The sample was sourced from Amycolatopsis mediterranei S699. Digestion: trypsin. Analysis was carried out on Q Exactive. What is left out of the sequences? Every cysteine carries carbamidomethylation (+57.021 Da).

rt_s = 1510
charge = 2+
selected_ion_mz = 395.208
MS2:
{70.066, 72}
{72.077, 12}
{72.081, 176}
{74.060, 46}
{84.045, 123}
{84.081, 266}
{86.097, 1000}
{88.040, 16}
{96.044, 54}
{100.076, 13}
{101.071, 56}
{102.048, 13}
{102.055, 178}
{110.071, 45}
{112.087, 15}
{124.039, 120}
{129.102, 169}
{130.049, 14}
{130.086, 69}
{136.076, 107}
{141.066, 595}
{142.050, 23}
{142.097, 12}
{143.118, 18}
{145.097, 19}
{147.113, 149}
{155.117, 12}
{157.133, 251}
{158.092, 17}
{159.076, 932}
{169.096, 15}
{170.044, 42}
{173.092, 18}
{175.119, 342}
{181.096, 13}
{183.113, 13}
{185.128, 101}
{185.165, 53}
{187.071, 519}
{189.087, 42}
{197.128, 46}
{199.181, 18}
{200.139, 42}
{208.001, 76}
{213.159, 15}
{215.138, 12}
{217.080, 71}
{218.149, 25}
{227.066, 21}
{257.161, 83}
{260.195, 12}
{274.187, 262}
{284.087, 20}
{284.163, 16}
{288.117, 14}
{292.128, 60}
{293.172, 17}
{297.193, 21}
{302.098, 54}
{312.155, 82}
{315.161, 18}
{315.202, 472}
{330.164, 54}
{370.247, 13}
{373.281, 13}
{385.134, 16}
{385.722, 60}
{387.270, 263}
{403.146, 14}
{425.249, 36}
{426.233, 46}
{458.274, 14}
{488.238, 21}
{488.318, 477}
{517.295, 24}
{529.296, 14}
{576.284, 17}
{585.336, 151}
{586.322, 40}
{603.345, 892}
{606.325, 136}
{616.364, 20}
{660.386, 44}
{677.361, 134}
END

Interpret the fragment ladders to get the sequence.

Neutral precursor mass: 788.401 Da, from m/z 395.208 at charge 2+.

y series (read from the C-terminus; start 19.018, water plus a proton):
y1 175.119: +156.101 = R
y2 274.187: +99.068 = V
y3 387.270: +113.083 = L/I
y4 488.318: +101.048 = T
y5 603.345: +115.027 = D
Step from the final y ion to the whole peptide (MH+): 186.06 = a mass that would fit W, or A + D, or E + G

b-ion ladder, read starting at the N-terminus, from a single proton (1.007):
b(n) 187.071: +186.064 = a mass that would fit W, or A + D, or E + G
b(n) 302.098: +115.027 = D
b(n) 403.146: +101.048 = T
Gap from the last b ion to MH+ - H2O: 368.25 = a stretch that the mass alone does not identify

That gives {186.064}DTLVR; these steps do not settle the rest. Leu and Ile weigh the same, so both are written L.

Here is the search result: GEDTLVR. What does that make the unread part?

The gap of 186.064 is GE, calculated 186.064.
The peptide's calculated mass is 788.403 Da.

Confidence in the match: 0.99
Fragment assignments: {"y1": 175.119, "y2": 274.187, "y3": 387.270, "y4": 488.318, "y5": 603.345, "b2": 187.071, "b3": 302.098, "b4": 403.146, "y1-NH3": 158.092, "y2-NH3": 257.161, "y3-NH3": 370.247, "y5-H2O": 585.336, "y5-NH3": 586.322, "y5-H2O 2+": 293.172, "b3-H2O": 284.087, "b4-H2O": 385.134, "a2": 159.076, "internal-LV-CO": 185.165, "internal-DT-CO": 189.087, "internal-TL-H2O": 197.128, "internal-LV": 213.159, "internal-TL": 215.138, "internal-DT": 217.080, "internal-DTL-H2O": 312.155, "internal-DTL": 330.164, "imm. V": 72.081, "imm. T": 74.060, "imm. E-H2O": 84.045, "imm. L/I": 86.097, "imm. D": 88.040, "imm. E": 102.055, "imm. R-NH3": 112.087}